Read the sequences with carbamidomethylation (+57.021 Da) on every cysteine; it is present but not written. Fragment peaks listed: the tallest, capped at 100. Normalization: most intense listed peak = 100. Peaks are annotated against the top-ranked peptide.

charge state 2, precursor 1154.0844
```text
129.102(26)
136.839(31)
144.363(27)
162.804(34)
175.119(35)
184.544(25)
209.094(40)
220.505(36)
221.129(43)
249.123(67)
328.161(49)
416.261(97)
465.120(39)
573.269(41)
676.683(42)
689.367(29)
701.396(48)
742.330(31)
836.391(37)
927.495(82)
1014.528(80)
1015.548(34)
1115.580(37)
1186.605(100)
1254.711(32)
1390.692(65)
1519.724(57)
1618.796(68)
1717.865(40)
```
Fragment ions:
| m/z | ion |
|---|---|
| 175.119 | y1 +R |
| 416.261 | y3 +QL |
| 701.396 | y6 +GID |
| 927.495 | y8 +PE |
| 1014.528 | y9 +S |
| 1115.580 | y10 +T |
| 1186.605 | y11 +A |
| 1390.692 | y13 +GF |
| 1519.724 | y14 +E |
| 1618.796 | y15 +V |
| 1717.865 | y16 +V |
| 249.123 | b2 +TF |
| 689.367 | b6 |
| 573.269 | b5-NH3 |
| 221.129 | a2 |
| 328.161 | int NNV |
Sequences that fit:
#1 TFINNVVEGFATSPEGIDQLR, probability 99%
Monoisotopic mass: 2306.1543 Da | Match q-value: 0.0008

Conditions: Digestion enzyme: trypsin. Tandem mass spectra were obtained on Q Exactive by means of HCD fragmentation.